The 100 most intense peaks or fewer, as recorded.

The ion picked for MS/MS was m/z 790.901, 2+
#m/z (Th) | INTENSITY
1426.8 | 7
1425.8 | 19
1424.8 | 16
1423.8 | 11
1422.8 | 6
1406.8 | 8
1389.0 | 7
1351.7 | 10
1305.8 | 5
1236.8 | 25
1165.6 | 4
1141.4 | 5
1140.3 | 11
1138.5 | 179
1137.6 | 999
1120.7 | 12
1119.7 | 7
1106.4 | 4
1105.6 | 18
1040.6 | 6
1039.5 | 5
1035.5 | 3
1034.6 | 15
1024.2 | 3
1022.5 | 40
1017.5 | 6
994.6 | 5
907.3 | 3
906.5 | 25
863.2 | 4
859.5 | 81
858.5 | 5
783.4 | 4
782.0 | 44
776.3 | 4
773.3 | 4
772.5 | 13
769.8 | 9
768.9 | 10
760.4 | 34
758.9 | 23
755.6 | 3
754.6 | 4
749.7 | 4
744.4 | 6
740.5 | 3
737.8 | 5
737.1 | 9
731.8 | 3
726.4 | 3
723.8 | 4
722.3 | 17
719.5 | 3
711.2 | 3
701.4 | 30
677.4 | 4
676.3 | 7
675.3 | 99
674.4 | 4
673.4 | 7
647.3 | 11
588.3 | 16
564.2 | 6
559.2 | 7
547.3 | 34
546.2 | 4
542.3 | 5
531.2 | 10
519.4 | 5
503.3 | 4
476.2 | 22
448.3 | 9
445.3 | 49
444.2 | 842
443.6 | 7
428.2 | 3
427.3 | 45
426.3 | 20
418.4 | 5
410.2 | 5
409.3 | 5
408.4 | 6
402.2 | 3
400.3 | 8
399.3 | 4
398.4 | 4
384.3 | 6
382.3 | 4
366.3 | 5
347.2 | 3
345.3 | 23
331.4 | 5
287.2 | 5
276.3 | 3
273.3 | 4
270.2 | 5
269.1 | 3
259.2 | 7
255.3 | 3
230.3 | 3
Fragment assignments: y4 (444.2) | y8 (906.5) | y11 +MAQ (1236.8) | b1 +(tmt)-D (345.3) | b2 +M (476.2) | b3 +A (547.3) | b4 +Q (675.3) | b6 +LA (859.5) | b7 +Y (1022.5) | b8 +D (1137.6) | y4-H2O (426.3) | y4-NH3 (427.3) | a5 (760.4) | p-H2O(2+) (782.0) | y4-NH3+i (428.2) | y4+i (445.3) | b4+i (676.3) | y8+i (907.3) | b8+i (1138.5)
Candidates, best first:
1. (tmt)-DMAQLAYDPATR [99%]
Calculated mass: 1579.7867 Da
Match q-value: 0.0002
Source protein: Coiled-coil domain-containing protein 22 homolog (PAPYR_5025, A0ABQ8UIC3)
Location: 168-179
Neutral mass: 1579.787 Da

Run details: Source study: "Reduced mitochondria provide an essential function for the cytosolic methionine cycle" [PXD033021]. Sample species: Paratrimastix pyriformis. Sample details: material: cells; tmt channels: differential centrifugation subcellular fractions (LOPIT). The sample was digested using trypsin. Note that the data were acquired on Orbitrap Fusion with CID fragmentation. Expect fragment mass errors of up to 0.5 m/z.